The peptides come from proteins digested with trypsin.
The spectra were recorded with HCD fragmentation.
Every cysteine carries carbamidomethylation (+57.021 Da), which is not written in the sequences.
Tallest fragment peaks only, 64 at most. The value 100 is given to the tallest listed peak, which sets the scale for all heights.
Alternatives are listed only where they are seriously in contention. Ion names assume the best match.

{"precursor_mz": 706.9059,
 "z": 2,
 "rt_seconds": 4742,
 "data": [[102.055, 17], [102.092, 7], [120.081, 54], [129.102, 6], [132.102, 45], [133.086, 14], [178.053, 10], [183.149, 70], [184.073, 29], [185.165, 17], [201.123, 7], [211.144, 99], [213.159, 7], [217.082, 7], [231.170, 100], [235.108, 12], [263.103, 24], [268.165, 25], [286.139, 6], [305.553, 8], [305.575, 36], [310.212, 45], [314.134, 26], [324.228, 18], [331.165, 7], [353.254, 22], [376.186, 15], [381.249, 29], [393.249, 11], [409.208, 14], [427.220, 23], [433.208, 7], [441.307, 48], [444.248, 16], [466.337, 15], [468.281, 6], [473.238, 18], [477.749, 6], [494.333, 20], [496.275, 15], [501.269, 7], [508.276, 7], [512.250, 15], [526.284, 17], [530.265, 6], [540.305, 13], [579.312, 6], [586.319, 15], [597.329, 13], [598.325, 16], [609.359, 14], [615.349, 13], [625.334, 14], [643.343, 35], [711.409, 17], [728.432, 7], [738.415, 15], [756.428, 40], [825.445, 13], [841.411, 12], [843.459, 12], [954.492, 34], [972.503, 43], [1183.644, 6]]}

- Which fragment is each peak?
  102.055	imm. E
120.081	imm. F
132.102	y_1
213.159	y_2-H2O
231.170	y_2
235.108	a_2
263.103	b_2
268.165	LGP internal
286.139	DLG internal
310.212	PLV internal
314.134	SEP internal
324.228	PLL internal
376.186	b_3
381.249	LGPL internal
427.220	LSEP internal
433.208	b_4
441.307	y_4
512.250	b_5-H2O
530.265	b_5
540.305	PLLSE internal
615.349	a_6
625.334	b_6-H2O
643.343	b_6
728.432	a_7
738.415	b_7-H2O
756.428	b_7
825.445	b_8-H2O
843.459	b_8
954.492	b_9-H2O
972.503	b_9

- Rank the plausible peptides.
  * FDLGPLLSEPLVL, probability 99%